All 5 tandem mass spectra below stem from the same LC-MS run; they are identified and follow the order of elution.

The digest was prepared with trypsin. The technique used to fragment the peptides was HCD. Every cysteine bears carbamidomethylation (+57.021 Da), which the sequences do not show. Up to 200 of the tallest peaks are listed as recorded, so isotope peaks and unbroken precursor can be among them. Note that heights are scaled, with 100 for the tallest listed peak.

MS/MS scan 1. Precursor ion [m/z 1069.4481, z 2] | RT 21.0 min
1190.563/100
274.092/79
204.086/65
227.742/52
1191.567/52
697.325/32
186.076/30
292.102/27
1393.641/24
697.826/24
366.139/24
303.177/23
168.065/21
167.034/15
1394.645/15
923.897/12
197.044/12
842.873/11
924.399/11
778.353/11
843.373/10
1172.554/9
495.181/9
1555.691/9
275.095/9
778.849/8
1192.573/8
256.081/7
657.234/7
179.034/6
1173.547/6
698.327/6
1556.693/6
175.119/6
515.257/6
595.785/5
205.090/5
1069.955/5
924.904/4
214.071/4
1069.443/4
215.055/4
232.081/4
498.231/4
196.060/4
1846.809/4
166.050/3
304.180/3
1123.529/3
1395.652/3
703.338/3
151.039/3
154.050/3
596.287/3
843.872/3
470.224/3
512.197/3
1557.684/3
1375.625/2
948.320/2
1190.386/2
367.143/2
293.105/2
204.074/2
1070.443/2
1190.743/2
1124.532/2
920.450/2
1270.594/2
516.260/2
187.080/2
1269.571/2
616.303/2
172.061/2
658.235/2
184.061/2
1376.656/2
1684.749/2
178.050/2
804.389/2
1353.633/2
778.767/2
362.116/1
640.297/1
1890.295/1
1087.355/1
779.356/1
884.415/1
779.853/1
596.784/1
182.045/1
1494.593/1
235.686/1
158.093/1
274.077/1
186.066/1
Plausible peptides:
* EGSLTSTPDGAR and O-linked sugar of composition HexNAc1Hex1NeuAc2 (+947.323 Da), position not fixed by the fragments | probable, 90%
Matched peaks:
ion	m/z
y(1)-NH3	158.093
HexNAc-2H2O oxonium	168.065
y(1)	175.119
HexNAc-H2O oxonium	186.076
HexNAc-H2O oxonium M+1	187.080
HexNAc oxonium	204.086
HexNAc oxonium M+1	205.090
NeuAc-H2O oxonium	274.092
NeuAc-H2O oxonium M+1	275.095
NeuAc oxonium	292.102
NeuAc oxonium M+1	293.105
y(3)	303.177
y(3) M+1	304.180
HexHexNAc oxonium	366.139
HexHexNAc oxonium M+1	367.143
b(5)-H2O	470.224
y(5)-NH3	498.231
y(5)	515.257
y(5) M+1	516.260
Y0(2+)	595.785
Y0(2+) M+1	596.287
Y0(2+) M+2	596.784
y(6)	616.303
HexHexNAcNeuAc oxonium	657.234
HexHexNAcNeuAc oxonium M+1	658.235
Y1(2+)	697.325
Y1(2+) M+1	697.826
Y1(2+) M+2	698.327
y(7)	703.338
y(8)	804.389
prec(2+)	1069.443
Y0	1190.563
Y0 M+1	1191.567
Y0 M+2	1192.573
Y1	1393.641
Y1 M+1	1394.645
Y1 M+2	1395.652

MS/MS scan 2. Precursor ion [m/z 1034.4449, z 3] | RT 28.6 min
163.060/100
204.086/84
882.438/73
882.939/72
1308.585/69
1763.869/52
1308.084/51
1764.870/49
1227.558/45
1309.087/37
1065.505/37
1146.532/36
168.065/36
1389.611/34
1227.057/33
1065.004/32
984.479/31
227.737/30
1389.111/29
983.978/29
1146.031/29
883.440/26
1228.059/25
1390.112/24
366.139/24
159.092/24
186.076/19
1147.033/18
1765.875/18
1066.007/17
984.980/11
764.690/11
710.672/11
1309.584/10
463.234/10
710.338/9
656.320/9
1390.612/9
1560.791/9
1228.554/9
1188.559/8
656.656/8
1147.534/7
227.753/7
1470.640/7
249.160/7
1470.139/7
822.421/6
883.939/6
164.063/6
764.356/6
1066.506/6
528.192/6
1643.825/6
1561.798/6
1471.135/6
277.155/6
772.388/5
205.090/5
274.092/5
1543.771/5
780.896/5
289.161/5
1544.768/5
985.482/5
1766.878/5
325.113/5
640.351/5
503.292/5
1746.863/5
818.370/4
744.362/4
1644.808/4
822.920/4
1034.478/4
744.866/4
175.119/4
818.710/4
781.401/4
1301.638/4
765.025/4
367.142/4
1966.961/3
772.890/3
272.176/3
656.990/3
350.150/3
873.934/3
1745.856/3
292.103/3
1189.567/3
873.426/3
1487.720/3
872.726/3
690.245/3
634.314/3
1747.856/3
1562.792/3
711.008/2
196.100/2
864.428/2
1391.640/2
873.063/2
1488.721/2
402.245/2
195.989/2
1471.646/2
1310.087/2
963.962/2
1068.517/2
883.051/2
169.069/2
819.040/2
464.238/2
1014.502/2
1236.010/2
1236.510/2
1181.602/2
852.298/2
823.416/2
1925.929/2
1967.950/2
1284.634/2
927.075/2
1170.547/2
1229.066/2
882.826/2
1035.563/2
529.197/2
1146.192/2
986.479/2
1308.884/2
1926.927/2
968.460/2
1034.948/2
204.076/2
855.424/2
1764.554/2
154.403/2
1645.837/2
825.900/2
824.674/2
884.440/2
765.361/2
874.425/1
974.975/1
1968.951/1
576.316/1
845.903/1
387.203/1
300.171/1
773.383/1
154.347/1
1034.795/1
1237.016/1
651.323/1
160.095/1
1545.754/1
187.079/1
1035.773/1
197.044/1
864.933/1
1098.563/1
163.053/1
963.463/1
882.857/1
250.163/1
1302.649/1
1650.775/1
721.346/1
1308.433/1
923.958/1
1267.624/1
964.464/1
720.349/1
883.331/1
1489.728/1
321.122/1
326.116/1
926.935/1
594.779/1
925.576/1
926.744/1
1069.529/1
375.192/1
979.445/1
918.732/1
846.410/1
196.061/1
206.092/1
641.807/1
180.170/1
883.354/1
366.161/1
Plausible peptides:
* LYWISSGNHTINR with an N-glycan of about 1541 Da, composition not settled | probable, 90%
Matched peaks:
ion	m/z
imm W	159.092
imm W M+1	160.095
HexNAc-2H2O oxonium	168.065
HexNAc-2H2O oxonium M+1	169.069
y(1)	175.119
HexNAc-H2O oxonium	186.076
HexNAc-H2O oxonium M+1	187.079
HexNAc oxonium	204.086
HexNAc oxonium M+1	205.090
HexNAc oxonium M+2	206.092
a(2)	249.160
a(2) M+1	250.163
int. WI-CO	272.176
b(2)	277.155
y(2)	289.161
int. WI	300.171
int. YW	350.150
HexHexNAc oxonium	366.139
HexHexNAc oxonium M+1	367.142
int. WIS	387.203
y(3)	402.245
b(3)	463.234
b(3) M+1	464.238
y(4)	503.292
Hex2HexNAc oxonium	528.192
Hex2HexNAc oxonium M+1	529.197
b(4)	576.316
y(11)-NH3(2+)	634.314
y(5)	640.351
Y2(3+)	656.320
Y2(3+) M+1	656.656
Y2(3+) M+2	656.990
Y3(3+)	710.338
Y3(3+) M+1	710.672
Y3(3+) M+2	711.008
Y4(3+)	764.356
Y4(3+) M+1	764.690
Y4(3+) M+2	765.025
Y4(3+) M+3	765.361
Y0(2+)	780.896
Y0(2+) M+1	781.401
Y5(3+)	818.370
Y5(3+) M+1	818.710
Y5(3+) M+2	819.040
Y1(2+)	882.438
Y1(2+) M+1	882.939
y(9)-NH3	968.460
Y2(2+)	983.978
Y2(2+) M+1	984.479
Y2(2+) M+2	984.980
Y2(2+) M+3	985.482
Y3(2+)	1065.004
Y3(2+) M+1	1065.505
Y3(2+) M+2	1066.007
Y3(2+) M+3	1066.506
y(10)	1098.563
Y4(2+)	1146.031
Y4(2+) M+1	1146.532
Y4(2+) M+2	1147.033
Y4(2+) M+3	1147.534
Y5(2+)	1227.057
Y5(2+) M+1	1227.558
Y5(2+) M+2	1228.059
Y5(2+) M+3	1228.554
y(11)-NH3	1267.624
y(11)	1284.634
Y0	1560.791
Y0 M+1	1561.798
Y0 M+2	1562.792
Y1	1763.869
Y1 M+1	1764.870
Y1 M+2	1765.875
Y1 M+3	1766.878
Y2	1966.961
Y2 M+1	1967.950
Y2 M+2	1968.951

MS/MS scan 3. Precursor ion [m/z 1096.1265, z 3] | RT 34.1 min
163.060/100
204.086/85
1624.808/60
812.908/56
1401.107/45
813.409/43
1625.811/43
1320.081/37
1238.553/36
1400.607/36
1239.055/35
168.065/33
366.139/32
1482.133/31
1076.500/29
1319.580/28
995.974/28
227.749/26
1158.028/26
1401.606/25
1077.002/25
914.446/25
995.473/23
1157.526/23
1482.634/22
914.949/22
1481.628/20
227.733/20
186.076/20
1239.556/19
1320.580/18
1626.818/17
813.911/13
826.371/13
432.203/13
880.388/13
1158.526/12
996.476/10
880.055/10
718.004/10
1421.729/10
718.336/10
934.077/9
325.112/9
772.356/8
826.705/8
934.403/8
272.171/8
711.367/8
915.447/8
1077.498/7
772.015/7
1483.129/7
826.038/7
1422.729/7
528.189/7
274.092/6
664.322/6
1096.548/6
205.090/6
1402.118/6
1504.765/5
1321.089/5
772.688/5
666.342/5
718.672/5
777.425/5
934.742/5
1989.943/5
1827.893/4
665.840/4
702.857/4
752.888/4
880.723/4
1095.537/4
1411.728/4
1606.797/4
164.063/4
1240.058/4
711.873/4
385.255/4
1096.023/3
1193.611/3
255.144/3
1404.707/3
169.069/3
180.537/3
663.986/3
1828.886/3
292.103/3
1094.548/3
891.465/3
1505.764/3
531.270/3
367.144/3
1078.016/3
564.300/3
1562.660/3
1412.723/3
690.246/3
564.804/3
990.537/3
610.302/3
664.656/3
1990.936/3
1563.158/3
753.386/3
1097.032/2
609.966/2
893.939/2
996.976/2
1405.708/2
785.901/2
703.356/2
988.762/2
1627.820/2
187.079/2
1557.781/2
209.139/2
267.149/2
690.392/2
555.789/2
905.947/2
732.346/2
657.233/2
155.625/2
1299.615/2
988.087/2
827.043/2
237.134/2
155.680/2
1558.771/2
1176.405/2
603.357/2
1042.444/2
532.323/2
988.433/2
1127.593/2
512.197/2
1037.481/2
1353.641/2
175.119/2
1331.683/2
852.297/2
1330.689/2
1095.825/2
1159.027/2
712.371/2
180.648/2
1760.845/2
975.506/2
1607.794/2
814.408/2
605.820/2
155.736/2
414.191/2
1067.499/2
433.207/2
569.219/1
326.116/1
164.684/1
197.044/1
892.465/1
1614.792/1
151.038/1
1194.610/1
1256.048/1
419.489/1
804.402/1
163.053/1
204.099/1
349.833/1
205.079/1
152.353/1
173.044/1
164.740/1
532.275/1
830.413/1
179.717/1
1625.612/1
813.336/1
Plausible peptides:
* FFHVNSSAFLPR plus an N-glycan near 1865 Da; its composition is open | probable, 90%
Matched peaks:
ion	m/z
HexNAc-2H2O oxonium	168.065
HexNAc-2H2O oxonium M+1	169.069
y(1)	175.119
HexNAc-H2O oxonium	186.076
HexNAc-H2O oxonium M+1	187.079
HexNAc oxonium	204.086
HexNAc oxonium M+1	205.090
int. HV-CO	209.139
int. HV	237.134
y(2)-NH3	255.144
a(2)	267.149
y(2)	272.171
HexHexNAc oxonium	366.139
HexHexNAc oxonium M+1	367.144
y(3)	385.255
b(3)-H2O	414.191
b(3)	432.203
b(3) M+1	433.207
Hex2HexNAc oxonium	528.189
b(4)	531.270
b(4) M+1	532.275
y(4)	532.323
y(10)-NH3(2+)	555.789
y(10)(2+)	564.300
y(10)(2+) M+1	564.804
y(5)	603.357
Y2(3+)	609.966
Y2(3+) M+1	610.302
Y3(3+)	663.986
Y3(3+) M+1	664.322
Y3(3+) M+2	664.656
y(6)	690.392
Y0(2+)	711.367
Y0(2+) M+1	711.873
Y0(2+) M+2	712.371
Y4(3+)	718.004
Y4(3+) M+1	718.336
Y4(3+) M+2	718.672
b(6)	732.346
Y5(3+)	772.015
Y5(3+) M+1	772.356
Y5(3+) M+2	772.688
y(7)	777.425
Y1(2+)	812.908
Y1(2+) M+1	813.409
Y1(2+) M+2	813.911
Y1(2+) M+3	814.408
y(8)	891.465
y(8) M+1	892.465
Y2(2+)	914.446
Y2(2+) M+1	914.949
Y2(2+) M+2	915.447
y(9)	990.537
Y3(2+)	995.473
Y3(2+) M+1	995.974
Y3(2+) M+2	996.476
Y3(2+) M+3	996.976
b(9)	1037.481
Y4(2+)	1076.500
Y4(2+) M+1	1077.002
Y4(2+) M+2	1077.498
y(10)	1127.593
Y5(2+)	1157.526
Y5(2+) M+1	1158.028
Y5(2+) M+2	1158.526
Y5(2+) M+3	1159.027
Y0	1421.729
Y0 M+1	1422.729
Y1	1624.808
Y1 M+1	1625.811
Y1 M+2	1626.818
Y1 M+3	1627.820
Y2	1827.893
Y2 M+1	1828.886
Y3	1989.943
Y3 M+1	1990.936

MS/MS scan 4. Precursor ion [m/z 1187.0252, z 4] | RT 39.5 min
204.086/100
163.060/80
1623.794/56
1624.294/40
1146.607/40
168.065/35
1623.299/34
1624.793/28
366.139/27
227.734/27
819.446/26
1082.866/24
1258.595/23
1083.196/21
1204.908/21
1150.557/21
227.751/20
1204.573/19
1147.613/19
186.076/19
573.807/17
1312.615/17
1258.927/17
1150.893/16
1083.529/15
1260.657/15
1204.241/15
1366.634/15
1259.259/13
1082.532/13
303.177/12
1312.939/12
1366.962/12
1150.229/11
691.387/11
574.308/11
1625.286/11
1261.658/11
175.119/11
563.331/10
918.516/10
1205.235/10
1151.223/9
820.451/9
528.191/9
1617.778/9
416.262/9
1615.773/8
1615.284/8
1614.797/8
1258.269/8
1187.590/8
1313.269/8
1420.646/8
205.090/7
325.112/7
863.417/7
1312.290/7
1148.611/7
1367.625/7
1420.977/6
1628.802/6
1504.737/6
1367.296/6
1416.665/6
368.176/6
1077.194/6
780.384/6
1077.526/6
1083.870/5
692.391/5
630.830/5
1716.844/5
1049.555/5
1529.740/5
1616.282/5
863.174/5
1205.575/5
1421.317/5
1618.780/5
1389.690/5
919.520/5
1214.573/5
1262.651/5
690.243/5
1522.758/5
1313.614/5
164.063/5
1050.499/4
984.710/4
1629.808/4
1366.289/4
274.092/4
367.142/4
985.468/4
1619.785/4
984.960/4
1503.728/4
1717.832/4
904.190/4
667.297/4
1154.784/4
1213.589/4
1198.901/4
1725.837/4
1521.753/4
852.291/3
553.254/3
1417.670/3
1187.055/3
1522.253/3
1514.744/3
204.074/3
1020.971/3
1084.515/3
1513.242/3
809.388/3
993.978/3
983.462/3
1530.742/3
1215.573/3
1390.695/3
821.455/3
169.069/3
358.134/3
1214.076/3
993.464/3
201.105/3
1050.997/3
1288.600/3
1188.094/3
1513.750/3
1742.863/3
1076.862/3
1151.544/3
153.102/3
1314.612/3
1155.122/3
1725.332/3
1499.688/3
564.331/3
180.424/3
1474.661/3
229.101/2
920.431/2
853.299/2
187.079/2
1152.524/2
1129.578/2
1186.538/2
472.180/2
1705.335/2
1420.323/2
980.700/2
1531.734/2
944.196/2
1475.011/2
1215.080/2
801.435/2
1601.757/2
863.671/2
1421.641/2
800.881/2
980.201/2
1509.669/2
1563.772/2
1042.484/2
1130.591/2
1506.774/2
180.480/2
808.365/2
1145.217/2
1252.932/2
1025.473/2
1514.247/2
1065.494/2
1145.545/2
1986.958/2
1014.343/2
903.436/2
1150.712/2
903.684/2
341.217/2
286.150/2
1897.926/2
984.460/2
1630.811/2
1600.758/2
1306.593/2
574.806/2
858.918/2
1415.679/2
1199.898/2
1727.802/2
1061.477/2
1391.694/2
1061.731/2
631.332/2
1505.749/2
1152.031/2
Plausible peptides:
* VMHGGAN(HexNAc2Hex8)ITGFQIVNNENPMVQQFIQR | probable, 90%
Theoretical neutral mass: 4744.0777 Da
Backbone bonds with an ion: 18 of 26
Residues whose order the peaks leave open: V1-H3, G4-A6, T9-I13
Matched peaks:
ion	m/z
HexNAc-2H2O oxonium	168.065
HexNAc-2H2O oxonium M+1	169.069
y(1)	175.119
HexNAc-H2O oxonium	186.076
HexNAc-H2O oxonium M+1	187.079
int. PM-CO	201.105
HexNAc oxonium	204.086
HexNAc oxonium M+1	205.090
int. PM	229.101
y(2)	303.177
int. QIV	341.217
int. NNE	358.134
HexHexNAc oxonium	366.139
HexHexNAc oxonium M+1	367.142
b(3)	368.176
y(3)	416.262
int. NNEN	472.180
Hex2HexNAc oxonium	528.191
b(6)	553.254
y(4)	563.331
y(4) M+1	564.331
y(9)(2+)	573.807
y(9)(2+) M+1	574.308
y(9)(2+) M+2	574.806
y(10)(2+)	630.830
y(10)(2+) M+1	631.332
b(7)	667.297
y(5)	691.387
y(5) M+1	692.391
b(8)	780.384
y(13)-NH3(2+)	800.881
y(13)(2+)	809.388
y(6)	819.446
y(6) M+1	820.451
y(6) M+2	821.455
b(9)-H2O	863.417
Y3(4+)	903.436
Y3(4+) M+1	903.684
y(7)	918.516
y(7) M+1	919.520
b(10)-H2O	920.431
y(8)	1049.555
Y1(3+)	1082.532
Y1(3+) M+1	1082.866
Y1(3+) M+2	1083.196
Y1(3+) M+3	1083.529
y(9)-NH3	1129.578
y(9)-NH3 M+1	1130.591
y(9)	1146.607
y(9) M+1	1147.613
y(9) M+2	1148.611
Y2(3+)	1150.229
Y2(3+) M+1	1150.557
Y2(3+) M+2	1150.893
Y2(3+) M+3	1151.223
Y3(3+)	1204.241
Y3(3+) M+1	1204.573
Y3(3+) M+2	1204.908
Y3(3+) M+3	1205.235
Y4(3+)	1258.269
Y4(3+) M+1	1258.595
Y4(3+) M+2	1258.927
Y4(3+) M+3	1259.259
y(10)	1260.657
y(10) M+1	1261.658
y(10) M+2	1262.651
y(11)	1389.690
y(11) M+1	1390.695
y(11) M+2	1391.694
y(12)	1503.728
y(12) M+1	1504.737
y(12) M+2	1505.749
b(15)-H2O	1521.753
b(15)-H2O M+1	1522.758
y(13)	1617.778
y(13) M+1	1618.780
y(13) M+2	1619.785
Y1(2+)	1623.299
Y1(2+) M+1	1623.794
Y1(2+) M+2	1624.294
Y1(2+) M+3	1624.793
y(14)	1716.844

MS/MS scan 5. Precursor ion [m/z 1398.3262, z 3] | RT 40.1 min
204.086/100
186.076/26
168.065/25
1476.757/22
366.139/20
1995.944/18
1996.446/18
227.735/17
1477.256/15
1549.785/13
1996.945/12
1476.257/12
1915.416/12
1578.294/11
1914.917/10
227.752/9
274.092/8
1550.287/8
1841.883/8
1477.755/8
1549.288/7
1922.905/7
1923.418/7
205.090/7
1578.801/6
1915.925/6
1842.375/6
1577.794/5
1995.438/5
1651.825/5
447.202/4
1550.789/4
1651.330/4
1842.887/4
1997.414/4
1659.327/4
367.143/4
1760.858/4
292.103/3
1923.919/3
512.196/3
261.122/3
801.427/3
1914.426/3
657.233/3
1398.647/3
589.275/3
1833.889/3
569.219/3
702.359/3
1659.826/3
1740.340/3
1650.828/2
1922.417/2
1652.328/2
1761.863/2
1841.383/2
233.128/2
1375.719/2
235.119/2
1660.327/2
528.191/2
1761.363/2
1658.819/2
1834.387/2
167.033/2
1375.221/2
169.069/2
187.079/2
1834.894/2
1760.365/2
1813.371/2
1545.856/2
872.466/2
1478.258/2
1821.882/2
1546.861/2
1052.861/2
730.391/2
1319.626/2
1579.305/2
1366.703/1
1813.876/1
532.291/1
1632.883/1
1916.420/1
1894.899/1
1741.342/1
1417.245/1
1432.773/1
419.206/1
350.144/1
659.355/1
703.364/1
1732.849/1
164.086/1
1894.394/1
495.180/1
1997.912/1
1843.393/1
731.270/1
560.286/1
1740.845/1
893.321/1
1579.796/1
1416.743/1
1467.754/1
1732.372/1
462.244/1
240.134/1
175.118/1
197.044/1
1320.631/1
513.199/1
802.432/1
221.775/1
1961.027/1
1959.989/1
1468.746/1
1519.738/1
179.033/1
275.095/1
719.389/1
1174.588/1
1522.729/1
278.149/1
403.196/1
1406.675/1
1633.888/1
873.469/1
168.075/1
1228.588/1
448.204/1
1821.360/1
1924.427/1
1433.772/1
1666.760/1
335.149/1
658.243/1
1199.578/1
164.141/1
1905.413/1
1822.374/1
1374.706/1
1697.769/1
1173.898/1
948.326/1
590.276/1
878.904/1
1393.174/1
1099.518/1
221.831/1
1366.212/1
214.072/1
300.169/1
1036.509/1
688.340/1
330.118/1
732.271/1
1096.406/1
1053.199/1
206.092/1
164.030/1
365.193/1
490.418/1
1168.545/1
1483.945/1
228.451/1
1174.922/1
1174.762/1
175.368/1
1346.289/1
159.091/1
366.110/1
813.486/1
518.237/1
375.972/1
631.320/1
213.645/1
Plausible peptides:
* AAPYWIVAPHNLVLSPGENGTLICR carrying about 1445 Da of N-glycan of unsettled composition | probable, 90%
Matched peaks:
ion	m/z
HexNAc-2H2O oxonium	168.065
HexNAc-2H2O oxonium M+1	169.069
HexNAc-H2O oxonium	186.076
HexNAc-H2O oxonium M+1	187.079
HexNAc oxonium	204.086
HexNAc oxonium M+1	205.090
HexNAc oxonium M+2	206.092
int. PY-CO	233.128
int. PH	235.119
b(3)	240.134
int. PY	261.122
int. WI	300.169
int. HNL	365.193
HexHexNAc oxonium	366.139
HexHexNAc oxonium M+1	367.143
int. PYW	447.202
int. PYW M+1	448.204
int. PHNL	462.244
HexHexNAcFuc oxonium	512.196
HexHexNAcFuc oxonium M+1	513.199
int. APYW	518.237
Hex2HexNAc oxonium	528.191
int. PYWI	560.286
b(5)	589.275
b(5) M+1	590.276
int. PYWIV	659.355
b(6)	702.359
b(6) M+1	703.364
int. PYWIVA	730.391
b(7)	801.427
b(7) M+1	802.432
b(8)	872.466
b(8) M+1	873.469
b(13)	1432.773
b(13) M+1	1433.772
Y1(2+)	1476.257
Y1(2+) M+1	1476.757
Y1(2+) M+2	1477.256
Y1(2+) M+3	1477.755
b(14)	1545.856
b(14) M+1	1546.861
Y1+Fuc(2+)	1549.288
Y1+Fuc(2+) M+1	1549.785
Y1+Fuc(2+) M+2	1550.287
Y1+Fuc(2+) M+3	1550.789
Y2(2+)	1577.794
Y2(2+) M+1	1578.294
Y2(2+) M+2	1578.801
Y2(2+) M+3	1579.305
b(15)	1632.883
b(15) M+1	1633.888
Y2+Fuc(2+)	1650.828
Y2+Fuc(2+) M+1	1651.330
Y2+Fuc(2+) M+2	1651.825
Y2+Fuc(2+) M+3	1652.328
Y3(2+)	1658.819
Y3(2+) M+1	1659.327
Y3(2+) M+2	1659.826
Y3(2+) M+3	1660.327